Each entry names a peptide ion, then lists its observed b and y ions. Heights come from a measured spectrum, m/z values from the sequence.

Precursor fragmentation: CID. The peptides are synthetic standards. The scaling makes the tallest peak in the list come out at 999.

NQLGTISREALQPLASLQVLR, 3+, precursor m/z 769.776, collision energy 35
BEGIN PEAKS
* 243.109 (30) [b2]
* 288.203 (30) [y2]
* 356.193 (50) [b3]
* 387.271 (40) [y3]
* 413.214 (20) [b4]
* 498.814 (599) [y9^2]
* 500.265 (30) [b9^2]
* 514.262 (20) [b5]
* 515.330 (130) [y4]
* 535.783 (100) [b10^2]
* 562.843 (100) [y10^2]
* 592.325 (240) [b11^2]
* 619.385 (20) [y11^2]
* 627.346 (30) [b6]
* 628.414 (100) [y5]
* 656.354 (500) [b12^2]
* 704.881 (60) [b13^2]
* 714.378 (60) [b7]
* 715.446 (300) [y6]
* 719.425 (20) [y13^2]
* 761.423 (100) [b14^2]
* 786.483 (230) [y7]
* 797.475 (340) [y14^2]
* 840.457 (150) [b16^2]
* 870.479 (20) [b8]
* 896.999 (110) [b17^2]
* 899.567 (80) [y8]
* 948.057 (50) [y17^2]
* 961.029 (70) [b18^2]
* 976.568 (250) [y18^2]
* 996.620 (999) [y9]
* 999.522 (40) [b9]
* 1010.563 (180) [b19^2]
* 1033.110 (250) [y19^2]
* 1067.105 (240) [b20^2]
* 1070.559 (100) [b10]
* 1124.679 (110) [y10]
* 1183.643 (140) [b11]
* 1237.763 (20) [y11]
* 1311.702 (250) [b12]
END PEAKS

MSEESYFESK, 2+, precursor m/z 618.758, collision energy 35
BEGIN PEAKS
* 219.080 (190) [b2]
* 234.145 (210) [y2]
* 348.122 (110) [b3]
* 363.187 (190) [y3]
* 380.679 (10) [y6^2]
* 445.201 (10) [y7^2]
* 477.165 (270) [b4]
* 510.256 (599) [y4]
* 553.238 (130) [y9^2]
* 564.197 (100) [b5]
* 673.319 (410) [y5]
* 727.260 (100) [b6]
* 760.351 (879) [y6]
* 874.329 (90) [b7]
* 889.394 (729) [y7]
* 1003.371 (140) [b8]
* 1018.436 (999) [y8]
* 1090.403 (40) [b9]
* 1105.468 (869) [y9]
END PEAKS

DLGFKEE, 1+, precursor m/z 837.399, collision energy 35
BEGIN PEAKS
* 286.140 (110) [b3]
* 405.198 (330) [y3]
* 433.208 (220) [b4]
* 552.266 (100) [y4]
* 561.303 (120) [b5]
* 609.288 (230) [y5]
* 690.346 (999) [b6]
* 722.372 (599) [y6]
END PEAKS

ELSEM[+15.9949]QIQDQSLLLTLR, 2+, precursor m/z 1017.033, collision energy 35
BEGIN PEAKS
* 288.203 (59) [y2]
* 389.251 (881) [y3]
* 459.209 (29) [b4]
* 472.300 (29) [y8^2]
* 502.335 (999) [y4]
* 606.244 (73) [b5]
* 615.419 (764) [y5]
* 650.385 (15) [y11^2]
* 714.414 (29) [y12^2]
* 728.503 (309) [y6]
* 734.303 (118) [b6]
* 787.932 (44) [y13^2]
* 815.535 (485) [y7]
* 847.387 (279) [b7]
* 852.453 (132) [y14^2]
* 943.594 (367) [y8]
* 952.512 (88) [y16^2]
* 975.445 (220) [b8]
* 1058.620 (514) [y9]
* 1090.472 (118) [b9]
* 1186.679 (984) [y10]
* 1218.531 (147) [b10]
* 1299.763 (294) [y11]
* 1305.563 (59) [b11]
* 1418.647 (132) [b12]
* 1427.822 (118) [y12]
* 1531.731 (162) [b13]
* 1574.857 (59) [y13]
* 1644.815 (132) [b14]
* 1745.863 (29) [b15]
END PEAKS

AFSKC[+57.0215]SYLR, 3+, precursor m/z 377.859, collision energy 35
BEGIN PEAKS
* 219.113 (90) [b2]
* 288.203 (50) [y2]
* 413.716 (30) [y6^2]
* 451.266 (20) [y3]
* 457.232 (999) [y7^2]
* 530.766 (70) [y8^2]
* 538.298 (10) [y4]
END PEAKS

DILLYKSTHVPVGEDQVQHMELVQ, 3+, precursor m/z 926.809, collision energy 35
BEGIN PEAKS
* 342.202 (40) [b3]
* 359.229 (10) [y3]
* 455.286 (30) [b4]
* 536.295 (30) [b9^2]
* 585.830 (30) [b10^2]
* 618.350 (20) [b5]
* 619.312 (20) [y5]
* 634.356 (10) [b11^2]
* 683.890 (40) [b12^2]
* 712.401 (10) [b13^2]
* 746.445 (10) [b6]
* 756.371 (30) [y6]
* 776.922 (30) [b14^2]
* 804.888 (150) [y14^2]
* 834.436 (50) [b15^2]
* 854.422 (110) [y15^2]
* 884.429 (20) [y7]
* 898.465 (40) [b16^2]
* 947.999 (30) [b17^2]
* 983.498 (20) [y8]
* 1012.028 (40) [b18^2]
* 1016.991 (20) [y18^2]
* 1071.583 (40) [b9]
* 1081.039 (60) [y19^2]
* 1111.556 (20) [y9]
* 1146.078 (50) [b20^2]
* 1162.571 (50) [y20^2]
* 1170.652 (140) [b10]
* 1210.599 (280) [b21^2]
* 1219.113 (20) [y21^2]
* 1226.583 (10) [y10]
* 1267.704 (609) [b11]
* 1275.655 (20) [y22^2]
* 1316.676 (999) [b23^2]
* 1412.647 (20) [y12]
* 1608.769 (30) [y14]
END PEAKS

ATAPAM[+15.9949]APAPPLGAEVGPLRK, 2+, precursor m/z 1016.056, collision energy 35
BEGIN PEAKS
* 513.351 (42) [y4]
* 559.254 (42) [b6]
* 570.372 (104) [y5]
* 630.292 (62) [b7]
* 669.441 (125) [y6]
* 701.414 (83) [y14^2]
* 727.344 (21) [b8]
* 736.933 (21) [y15^2]
* 798.381 (187) [b9]
* 810.451 (83) [y16^2]
* 845.969 (21) [y17^2]
* 869.520 (83) [y8]
* 894.495 (791) [y18^2]
* 895.434 (42) [b10]
* 926.542 (125) [y9]
* 930.014 (229) [y19^2]
* 943.004 (62) [b20^2]
* 980.538 (62) [y20^2]
* 992.487 (42) [b11]
* 1105.571 (62) [b12]
* 1136.679 (62) [y11]
* 1162.593 (21) [b13]
* 1233.630 (791) [b14]
* 1304.769 (83) [y13]
* 1362.672 (21) [b15]
* 1401.821 (999) [y14]
* 1461.741 (42) [b16]
* 1472.858 (229) [y15]
* 1619.894 (21) [y16]
END PEAKS

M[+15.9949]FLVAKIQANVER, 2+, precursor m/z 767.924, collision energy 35
BEGIN PEAKS
* 295.111 (200) [b2]
* 304.162 (40) [y2]
* 358.688 (20) [y6^2]
* 403.230 (60) [y3]
* 408.195 (569) [b3]
* 410.243 (10) [b7^2]
* 415.230 (70) [y7^2]
* 479.277 (150) [y8^2]
* 507.264 (170) [b4]
* 509.791 (20) [b9^2]
* 514.796 (160) [y9^2]
* 517.273 (120) [y4]
* 564.330 (80) [y10^2]
* 566.813 (30) [b10^2]
* 578.301 (150) [b5]
* 588.310 (230) [y5]
* 620.872 (350) [y11^2]
* 680.868 (60) [b12^2]
* 694.406 (80) [y12^2]
* 706.396 (100) [b6]
* 716.369 (619) [y6]
* 819.480 (160) [b7]
* 829.453 (989) [y7]
* 947.538 (80) [b8]
* 957.548 (579) [y8]
* 1018.575 (50) [b9]
* 1028.585 (999) [y9]
* 1127.653 (450) [y10]
* 1132.618 (20) [b10]
* 1231.687 (30) [b11]
* 1240.737 (90) [y11]
* 1360.729 (70) [b12]
END PEAKS

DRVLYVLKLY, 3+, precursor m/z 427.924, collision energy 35
BEGIN PEAKS
* 136.571 (90) [b2^2]
* 182.081 (30) [y1]
* 242.648 (60) [b4^2]
* 268.676 (170) [y4^2]
* 295.165 (40) [y2]
* 318.210 (529) [y5^2]
* 324.179 (210) [b5^2]
* 371.204 (70) [b3]
* 373.713 (539) [b6^2]
* 399.742 (250) [y6^2]
* 484.288 (380) [b4]
* 494.303 (10) [b8^2]
* 536.344 (999) [y4]
* 550.845 (170) [b9^2]
* 635.413 (360) [y5]
* 647.351 (569) [b5]
* 746.420 (110) [b6]
* 798.476 (60) [y6]
END PEAKS